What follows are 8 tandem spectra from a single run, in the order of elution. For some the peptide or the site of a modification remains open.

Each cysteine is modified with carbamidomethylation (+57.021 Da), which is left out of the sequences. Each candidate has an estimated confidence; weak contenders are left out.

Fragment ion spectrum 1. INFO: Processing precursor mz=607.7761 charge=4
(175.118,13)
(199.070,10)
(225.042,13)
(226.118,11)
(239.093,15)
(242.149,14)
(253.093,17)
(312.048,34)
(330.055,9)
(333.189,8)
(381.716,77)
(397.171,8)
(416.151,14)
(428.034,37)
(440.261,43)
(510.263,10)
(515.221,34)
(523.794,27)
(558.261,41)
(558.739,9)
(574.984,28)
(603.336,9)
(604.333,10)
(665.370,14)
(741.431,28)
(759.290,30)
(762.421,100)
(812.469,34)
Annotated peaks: 175.118: y1, 440.261: y4, 665.370: y6, 333.189: y6^2+, 762.421: y7, 381.716: y7^2+, 253.093: b2, 416.151: b3, 515.221: b4, 759.290: b6, 226.118: internal PQ
Potential peptides:
  HDYVEDSSEGGLS[+79.9663]PLPPQPPAR (55%)
  HDYVEDS[+79.9663]SEGGLSPLPPQPPAR (20%)
  HDYVEDSS[+79.9663]EGGLSPLPPQPPAR (15%)
Positional isomers that this scan does not fully resolve.
Measured neutral mass: 2427.075 Da

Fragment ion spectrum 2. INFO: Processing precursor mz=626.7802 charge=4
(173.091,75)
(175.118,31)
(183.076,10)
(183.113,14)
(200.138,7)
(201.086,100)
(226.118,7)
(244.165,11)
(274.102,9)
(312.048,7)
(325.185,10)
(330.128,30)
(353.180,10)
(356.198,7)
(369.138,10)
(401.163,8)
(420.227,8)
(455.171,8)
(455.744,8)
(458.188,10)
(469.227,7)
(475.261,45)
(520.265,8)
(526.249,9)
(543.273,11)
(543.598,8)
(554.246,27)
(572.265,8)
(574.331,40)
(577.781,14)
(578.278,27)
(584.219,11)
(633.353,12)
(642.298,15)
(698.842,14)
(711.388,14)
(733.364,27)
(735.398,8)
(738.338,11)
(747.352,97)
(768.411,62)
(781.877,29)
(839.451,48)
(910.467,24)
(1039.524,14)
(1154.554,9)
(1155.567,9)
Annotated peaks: 175.118: y1, 475.261: y4, 574.331: y5, 711.388: y6, 356.198: y6^2+, 768.411: y7, 839.451: y8, 420.227: y8^2+, 455.744: y9^2+, 1039.524: y10, 520.265: y10^2+, 1154.554: y11, 577.781: y11^2+, 642.298: y12^2+, 698.842: y13^2+, 554.246: y15^3+, 201.086: b2, 330.128: b3, 401.163: b4, 458.188: b5, 781.877: y15-H3PO4^2+, 183.076: b2-H2O, 173.091: a2, 274.102: internal GDT, 1155.567: y11 isotope
Potential peptides:
  AEEAGIGDTPS[+79.9663]LEDEAAGHVTQAR (85%)
  AEEAGIGDT[+79.9663]PSLEDEAAGHVTQAR (10%)
Positional isomers that this scan does not fully resolve.
Measured neutral mass: 2503.092 Da

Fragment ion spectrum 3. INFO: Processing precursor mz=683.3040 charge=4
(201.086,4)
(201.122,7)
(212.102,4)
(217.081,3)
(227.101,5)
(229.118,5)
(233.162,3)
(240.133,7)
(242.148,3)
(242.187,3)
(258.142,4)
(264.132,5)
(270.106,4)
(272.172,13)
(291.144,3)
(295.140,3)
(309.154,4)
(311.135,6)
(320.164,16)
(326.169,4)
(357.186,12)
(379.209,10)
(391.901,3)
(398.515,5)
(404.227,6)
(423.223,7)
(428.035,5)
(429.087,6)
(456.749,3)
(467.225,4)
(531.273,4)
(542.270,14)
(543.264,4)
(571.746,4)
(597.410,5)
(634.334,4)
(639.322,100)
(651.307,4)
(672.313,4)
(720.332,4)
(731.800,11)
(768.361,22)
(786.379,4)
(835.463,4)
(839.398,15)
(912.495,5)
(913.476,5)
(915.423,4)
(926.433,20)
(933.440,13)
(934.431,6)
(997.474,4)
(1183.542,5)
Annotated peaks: 379.209: y3, 542.270: y4, 639.322: y5, 320.164: y5^2+, 768.361: y6, 839.398: y7, 926.433: y8, 997.474: y9, 1183.542: y11, 258.142: b2, 240.133: b2-H2O, 571.746: b11-H3PO4^2+, 201.086: internal AE, 201.122: internal ID-CO, 227.101: internal EP, 229.118: internal ID, 326.169: internal PID, 423.223: internal PPID
Potential peptides:
  EKTAACHTSSS[+79.9663]PPIDAASAEPYGFR (55%)
  EKTAACHTSS[+79.9663]SPPIDAASAEPYGFR (10%)
  EKTAACHTS[+79.9663]SSPPIDAASAEPYGFR (10%)
  EKTAACHT[+79.9663]SSSPPIDAASAEPYGFR (5%)
  something unlisted (20%)
Positional isomers that this scan does not fully resolve.
Measured neutral mass: 2729.187 Da

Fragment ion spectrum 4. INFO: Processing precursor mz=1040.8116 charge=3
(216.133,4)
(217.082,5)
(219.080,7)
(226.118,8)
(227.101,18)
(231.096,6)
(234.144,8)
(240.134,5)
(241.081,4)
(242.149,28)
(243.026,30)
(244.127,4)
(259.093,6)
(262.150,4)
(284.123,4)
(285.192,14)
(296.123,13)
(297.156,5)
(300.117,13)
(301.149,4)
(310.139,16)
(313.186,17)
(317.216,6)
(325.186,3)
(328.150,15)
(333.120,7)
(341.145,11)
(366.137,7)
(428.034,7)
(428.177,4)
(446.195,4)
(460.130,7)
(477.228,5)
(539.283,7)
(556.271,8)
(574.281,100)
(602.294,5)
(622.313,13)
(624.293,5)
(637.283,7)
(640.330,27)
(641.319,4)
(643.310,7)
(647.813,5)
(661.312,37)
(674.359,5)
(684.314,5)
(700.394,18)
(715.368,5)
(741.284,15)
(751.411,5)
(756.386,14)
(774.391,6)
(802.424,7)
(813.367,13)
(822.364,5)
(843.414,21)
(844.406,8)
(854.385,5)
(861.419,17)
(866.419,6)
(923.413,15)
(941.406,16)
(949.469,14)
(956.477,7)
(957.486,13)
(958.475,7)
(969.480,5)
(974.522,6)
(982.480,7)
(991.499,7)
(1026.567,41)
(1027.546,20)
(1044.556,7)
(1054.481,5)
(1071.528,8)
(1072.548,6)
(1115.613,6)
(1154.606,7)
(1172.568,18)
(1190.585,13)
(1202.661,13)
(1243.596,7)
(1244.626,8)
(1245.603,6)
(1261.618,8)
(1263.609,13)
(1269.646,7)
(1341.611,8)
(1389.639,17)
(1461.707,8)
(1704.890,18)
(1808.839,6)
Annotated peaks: 234.144: y2, 477.228: y5, 574.281: y6, 661.312: y7, 774.391: y8, 861.419: y9, 974.522: y10, 1190.585: y12, 1261.618: y13, 242.149: b3, 313.186: b4, 539.283: b6, 640.330: b7, 866.419: b9, 216.133: y2-H2O, 556.271: y6-H2O, 643.310: y7-H2O, 756.386: y8-H2O, 843.414: y9-H2O, 844.406: y9-NH3, 957.486: y10-NH3, 1071.528: y11-H2O, 1172.568: y12-H2O, 1243.596: y13-H2O, 622.313: b7-H2O, 949.469: b10-H3PO4, 1245.603: b14-H3PO4, 285.192: a4, 217.082: internal SE, 226.118: internal PAG, 227.101: internal PE, 231.096: internal ET, 297.156: internal PAGA, 301.149: internal TAQ, 310.139: internal PET-H2O, 328.150: internal PET, 341.145: internal PGGE, 428.177: internal PGGES
Potential peptides:
  AGLAPETPET[+79.9663]PAGASETAQATDLSLSPGGESK (60%)
  AGLAPETPETPAGASET[+79.9663]AQATDLSLSPGGESK (25%)
  AGLAPETPETPAGAS[+79.9663]ETAQATDLSLSPGGESK (10%)
Positional isomers that this scan does not fully resolve.
Measured neutral mass: 3119.413 Da

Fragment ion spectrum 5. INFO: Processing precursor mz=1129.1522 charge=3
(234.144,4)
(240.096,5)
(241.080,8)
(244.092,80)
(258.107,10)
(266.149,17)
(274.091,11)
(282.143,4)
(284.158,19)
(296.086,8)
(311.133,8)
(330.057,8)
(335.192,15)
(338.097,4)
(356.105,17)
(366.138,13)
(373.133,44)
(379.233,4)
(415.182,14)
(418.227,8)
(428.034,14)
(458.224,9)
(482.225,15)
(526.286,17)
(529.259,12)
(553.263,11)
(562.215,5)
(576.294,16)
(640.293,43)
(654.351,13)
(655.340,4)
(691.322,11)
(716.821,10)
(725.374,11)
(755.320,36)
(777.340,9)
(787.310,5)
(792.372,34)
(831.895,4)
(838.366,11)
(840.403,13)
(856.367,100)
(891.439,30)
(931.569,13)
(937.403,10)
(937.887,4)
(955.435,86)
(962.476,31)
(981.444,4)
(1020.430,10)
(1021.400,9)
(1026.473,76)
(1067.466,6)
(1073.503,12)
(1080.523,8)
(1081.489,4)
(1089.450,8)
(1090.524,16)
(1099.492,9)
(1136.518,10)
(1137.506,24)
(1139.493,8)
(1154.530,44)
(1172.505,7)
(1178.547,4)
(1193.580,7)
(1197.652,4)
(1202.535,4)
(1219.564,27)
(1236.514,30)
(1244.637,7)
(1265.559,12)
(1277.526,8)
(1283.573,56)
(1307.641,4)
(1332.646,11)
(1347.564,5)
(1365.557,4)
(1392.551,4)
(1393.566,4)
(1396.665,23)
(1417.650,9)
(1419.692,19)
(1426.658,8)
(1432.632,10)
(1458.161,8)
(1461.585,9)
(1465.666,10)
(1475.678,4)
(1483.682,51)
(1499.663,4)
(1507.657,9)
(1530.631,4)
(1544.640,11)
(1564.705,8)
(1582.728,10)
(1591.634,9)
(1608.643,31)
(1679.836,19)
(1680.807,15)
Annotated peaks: 234.144: y2, 335.192: y3, 482.225: y4, 553.263: y5, 640.293: y6, 755.320: y7, 856.367: y8, 955.435: y9, 1026.473: y10, 1154.530: y11, 1283.573: y12, 1396.665: y13, 1483.682: y14, 840.403: y16^2+, 244.092: b2, 373.133: b3, 787.310: b7, 1277.526: b11, 1392.551: b12, 418.227: y4-CH4SO, 576.294: y6-CH4SO, 691.322: y7-CH4SO, 792.372: y8-CH4SO, 891.439: y9-CH4SO, 962.476: y10-CH4SO, 1136.518: y11-H2O, 1137.506: y11-NH3, 1419.692: y14-CH4SO, 1465.666: y14-H2O, 831.895: y16-NH3^2+, 1458.161: y27-H3PO4^2+, 356.105: b3-NH3, 1461.585: b13-H3PO4, 1608.643: b14-H3PO4, 1067.466: b19-H3PO4^2+, 240.096: internal QE-H2O, 258.107: internal QE, 266.149: internal PVS-H2O, 284.158: internal PVS, 415.182: internal PTTD, 458.224: internal SLEQ, 526.286: internal PVSLE, 562.215: internal PTTDM[+15.9949], 1393.566: b12 isotope
Potential peptides:
  DQEPTTDM[+15.9949]SKQDS[+79.9663]FPVSLEQAVTDSAM[+15.9949]TSK (95%)
Measured neutral mass: 3384.435 Da

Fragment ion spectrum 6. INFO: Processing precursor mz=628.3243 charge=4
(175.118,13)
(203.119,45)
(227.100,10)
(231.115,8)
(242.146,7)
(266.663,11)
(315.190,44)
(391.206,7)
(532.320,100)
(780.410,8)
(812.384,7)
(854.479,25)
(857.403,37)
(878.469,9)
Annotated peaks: 175.118: y1, 532.320: y4, 266.663: y4^2+, 315.190: y5^2+, 854.479: y8, 231.115: b2, 857.403: b15^2+, 203.119: a2, 227.100: internal PE, 242.146: internal IQ
Potential peptides:
  MVIQLRPGRS[+79.9663]PEPDGPAPPFLR (90%)
Measured neutral mass: 2509.268 Da

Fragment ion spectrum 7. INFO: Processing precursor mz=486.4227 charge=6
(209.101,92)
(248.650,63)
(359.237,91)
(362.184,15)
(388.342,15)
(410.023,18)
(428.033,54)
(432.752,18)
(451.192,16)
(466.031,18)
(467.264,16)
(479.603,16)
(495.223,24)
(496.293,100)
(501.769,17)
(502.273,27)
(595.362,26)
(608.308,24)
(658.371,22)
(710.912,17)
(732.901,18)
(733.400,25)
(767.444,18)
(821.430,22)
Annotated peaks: 359.237: y3, 496.293: y4, 248.650: y4^2+, 595.362: y5, 767.444: y7, 432.752: y8^2+, 209.101: b2, 495.223: b5, 608.308: b6, 732.901: b14^2+, 467.264: y9-H3PO4^2+, 658.371: internal PIRPGH, 733.400: b14^2+ isotope
Potential peptides:
  AHSAQIAKPIRPGHYPASS[+79.9663]PTAVHAIR (75%)
  AHSAQIAKPIRPGHYPAS[+79.9663]SPTAVHAIR (10%)
  AHSAQIAKPIRPGHY[+79.9663]PASSPTAVHAIR (5%)
Positional isomers that this scan does not fully resolve.
Measured neutral mass: 2912.493 Da

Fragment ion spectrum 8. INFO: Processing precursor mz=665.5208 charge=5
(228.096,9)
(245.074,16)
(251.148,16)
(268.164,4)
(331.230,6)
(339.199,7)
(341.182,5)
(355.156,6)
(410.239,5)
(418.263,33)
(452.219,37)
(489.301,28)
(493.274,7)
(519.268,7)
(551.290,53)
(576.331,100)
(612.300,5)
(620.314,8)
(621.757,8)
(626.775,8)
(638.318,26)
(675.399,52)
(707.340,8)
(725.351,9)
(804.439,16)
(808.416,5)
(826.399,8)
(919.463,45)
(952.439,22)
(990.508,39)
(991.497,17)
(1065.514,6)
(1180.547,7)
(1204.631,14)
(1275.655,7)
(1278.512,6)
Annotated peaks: 331.230: y3, 418.263: y4, 489.301: y5, 576.331: y6, 675.399: y7, 804.439: y8, 919.463: y9, 990.508: y10, 1204.631: y12, 1275.655: y13, 251.148: b2, 452.219: b4, 551.290: b5, 638.318: b6, 725.351: b7, 826.399: b8, 1278.512: b12, 620.314: b6-H2O, 707.340: b7-H2O, 952.439: b10-H3PO4, 1065.514: b11-H3PO4, 1180.547: b12-H3PO4, 245.074: internal DE, 339.199: internal PQL, 410.239: internal PQLA
Potential peptides:
  HLSNVSSTGS[+79.9663]IDMVDSPQLATLADEVSASLAK (50%)
  HLSNVSSTGSIDMVDS[+79.9663]PQLATLADEVSASLAK (35%)
  HLSNVSST[+79.9663]GSIDMVDSPQLATLADEVSASLAK (10%)
Positional isomers that this scan does not fully resolve.
Measured neutral mass: 3322.568 Da

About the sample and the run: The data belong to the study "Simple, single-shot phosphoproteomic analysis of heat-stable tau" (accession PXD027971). Organisms in this study: Macaca mulatta and Rattus norvegicus. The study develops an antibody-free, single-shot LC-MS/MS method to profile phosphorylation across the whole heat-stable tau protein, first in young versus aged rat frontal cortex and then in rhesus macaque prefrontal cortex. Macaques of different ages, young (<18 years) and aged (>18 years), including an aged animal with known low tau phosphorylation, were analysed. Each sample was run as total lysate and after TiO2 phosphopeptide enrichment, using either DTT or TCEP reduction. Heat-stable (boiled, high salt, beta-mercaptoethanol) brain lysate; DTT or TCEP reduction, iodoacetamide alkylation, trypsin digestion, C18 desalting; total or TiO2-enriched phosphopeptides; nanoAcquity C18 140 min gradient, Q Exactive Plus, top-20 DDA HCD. Sample conditions: material: dorsolateral prefrontal cortex; time: 25.3 years of age; age group: aged; extract: heat-stable fraction, TiO2 phosphopeptide enrichment. enzyme=trypsin.